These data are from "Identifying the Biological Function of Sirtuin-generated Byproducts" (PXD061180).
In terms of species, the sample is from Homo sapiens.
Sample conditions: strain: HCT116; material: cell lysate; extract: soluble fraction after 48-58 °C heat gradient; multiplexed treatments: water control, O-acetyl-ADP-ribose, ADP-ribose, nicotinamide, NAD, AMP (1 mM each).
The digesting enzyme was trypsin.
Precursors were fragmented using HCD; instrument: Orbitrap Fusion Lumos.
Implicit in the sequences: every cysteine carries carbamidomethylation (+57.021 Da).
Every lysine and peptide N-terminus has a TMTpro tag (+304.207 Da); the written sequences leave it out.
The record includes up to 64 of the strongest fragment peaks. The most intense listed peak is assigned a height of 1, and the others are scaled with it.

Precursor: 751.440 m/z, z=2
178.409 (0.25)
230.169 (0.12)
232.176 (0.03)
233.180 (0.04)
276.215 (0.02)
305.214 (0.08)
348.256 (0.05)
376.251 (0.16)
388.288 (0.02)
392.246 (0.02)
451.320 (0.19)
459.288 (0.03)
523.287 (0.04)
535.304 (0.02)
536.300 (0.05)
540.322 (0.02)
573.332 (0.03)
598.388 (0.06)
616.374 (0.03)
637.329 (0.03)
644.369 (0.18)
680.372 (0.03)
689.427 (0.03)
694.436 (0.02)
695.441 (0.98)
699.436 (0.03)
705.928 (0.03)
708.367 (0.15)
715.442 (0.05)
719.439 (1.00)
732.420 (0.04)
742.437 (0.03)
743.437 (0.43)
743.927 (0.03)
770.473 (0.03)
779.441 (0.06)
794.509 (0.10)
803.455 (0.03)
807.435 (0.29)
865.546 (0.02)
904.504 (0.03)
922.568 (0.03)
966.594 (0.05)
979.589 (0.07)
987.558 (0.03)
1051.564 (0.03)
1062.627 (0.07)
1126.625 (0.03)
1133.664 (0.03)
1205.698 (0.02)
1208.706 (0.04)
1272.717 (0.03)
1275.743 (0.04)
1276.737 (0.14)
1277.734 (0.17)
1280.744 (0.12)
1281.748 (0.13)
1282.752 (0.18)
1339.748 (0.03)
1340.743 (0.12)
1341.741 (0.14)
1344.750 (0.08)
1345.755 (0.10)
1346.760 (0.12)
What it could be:
#1 AM(ox)GGAVPFK | secure
Matched intensity: 63%
Bond coverage: 8 of 8
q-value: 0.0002
Protein match: Phosphoserine phosphatase (PSPH, P78330)
Residues: 51-59
Measured neutral mass: 1500.865 Da
Order taken from the database: none
Explained peaks:
178.409 (0.25) = none
230.169 (0.12) = none
232.176 (0.03) = none
233.180 (0.04) = none
276.215 (0.02) = none
305.214 (0.08) = cleaved tag
348.256 (0.05) = a1
376.251 (0.16) = b1
388.288 (0.02) = none
392.246 (0.02) = none
451.320 (0.19) = y1
459.288 (0.03) = b2-CH4SO
523.287 (0.04) = b2
535.304 (0.02) = none
536.300 (0.05) = none
540.322 (0.02) = none
573.332 (0.03) = b4-CH4SO
598.388 (0.06) = y2
616.374 (0.03) = none
637.329 (0.03) = b4
644.369 (0.18) = b5-CH4SO
680.372 (0.03) = a5
689.427 (0.03) = none
694.436 (0.02) = none
695.441 (0.98) = y3
699.436 (0.03) = none
705.928 (0.03) = none
708.367 (0.15) = b5
715.442 (0.05) = none
719.439 (1.00) = prec-CH4SO++
732.420 (0.04) = none
742.437 (0.03) = prec-H2O++
743.437 (0.43) = b6-CH4SO
743.927 (0.03) = none
770.473 (0.03) = none
779.441 (0.06) = a6
794.509 (0.10) = y4
803.455 (0.03) = none
807.435 (0.29) = b6
865.546 (0.02) = y5
904.504 (0.03) = none
922.568 (0.03) = y6
966.594 (0.05) = none
979.589 (0.07) = y7
987.558 (0.03) = b8-CH4SO
1051.564 (0.03) = b8
1062.627 (0.07) = y8-CH4SO
1126.625 (0.03) = y8
1133.664 (0.03) = none
1205.698 (0.02) = none
1208.706 (0.04) = none
1272.717 (0.03) = none
1275.743 (0.04) = none
1276.737 (0.14) = none
1277.734 (0.17) = none
1280.744 (0.12) = none
1281.748 (0.13) = none
1282.752 (0.18) = none
1339.748 (0.03) = none
1340.743 (0.12) = none
1341.741 (0.14) = none
1344.750 (0.08) = none
1345.755 (0.10) = none
1346.760 (0.12) = none
Looks chimeric with: SGSPVATFK (2+, m/z 751.45): b3 536.30, y3 699.44, b5 732.42, y4 770.47, b6 803.46, b7 904.50, y6 966.59